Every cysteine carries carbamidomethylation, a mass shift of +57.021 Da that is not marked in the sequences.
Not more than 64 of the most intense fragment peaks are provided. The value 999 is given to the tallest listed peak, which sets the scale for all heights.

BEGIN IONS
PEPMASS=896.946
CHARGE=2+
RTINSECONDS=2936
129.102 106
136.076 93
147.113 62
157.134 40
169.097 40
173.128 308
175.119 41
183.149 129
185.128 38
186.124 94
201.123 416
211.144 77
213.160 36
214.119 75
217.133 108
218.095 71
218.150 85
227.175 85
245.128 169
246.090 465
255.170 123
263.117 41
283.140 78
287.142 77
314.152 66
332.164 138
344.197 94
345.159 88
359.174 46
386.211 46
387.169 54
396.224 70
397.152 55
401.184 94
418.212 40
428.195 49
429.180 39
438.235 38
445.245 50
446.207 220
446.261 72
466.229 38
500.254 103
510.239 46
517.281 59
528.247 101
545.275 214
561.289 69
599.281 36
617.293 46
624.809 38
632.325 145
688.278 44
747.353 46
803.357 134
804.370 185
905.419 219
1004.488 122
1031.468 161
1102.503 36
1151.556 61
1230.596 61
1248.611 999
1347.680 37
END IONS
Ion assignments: 147.113 = y_1 | 218.150 = y_2 | 446.261 = y_4 | 561.289 = y_5 | 632.325 = y_6 | 747.353 = y_7 | 804.370 = y_8 | 905.419 = y_9 | 1004.488 = y_10 | 1151.556 = y_11 | 1248.611 = y_12 | 624.809 = y_12++ | 1347.680 = y_13 | 201.123 = b_2 | 332.164 = b_3 | 446.207 = b_4 | 545.275 = b_5 | 129.102 = y_1-H2O | 1230.596 = y_12-H2O | 314.152 = b_3-H2O | 428.195 = b_4-H2O | 429.180 = b_4-NH3 | 528.247 = b_5-NH3 | 173.128 = a_2 | 418.212 = a_4 | 517.281 = a_5 | 186.124 = internal NV-CO | 214.119 = internal NV | 217.133 = internal PF-CO | 218.095 = internal MN-CO | 245.128 = internal PF | 246.090 = internal MN | 344.197 = internal VPF | 345.159 = internal MNV | 359.174 = internal LMN | 445.245 = internal PFVT | 617.293 = internal PFVTGD
Candidate peptides:
* SLMNVPFVTGDADLDAK (near certain)
Mods: none
Monoisotopic mass: 1791.8713 Da
Share of listed intensity explained: 74%
Cleavages seen: 14 of 16
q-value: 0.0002
Protein: Phosphoserine aminotransferase (serC, C7GAG2)
Species: Roseburia intestinalis

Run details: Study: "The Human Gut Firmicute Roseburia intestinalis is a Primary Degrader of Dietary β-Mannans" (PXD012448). Source species: Roseburia intestinalis L1-82. Sample details: strain: L1-82; genome: PRJNA30005; medium: YCFA with 0.5% acetylated galactoglucomannan; time: mid-exponential phase. The peptides come from proteins digested with trypsin. The instrument was Q Exactive, and the fragmentation method was HCD.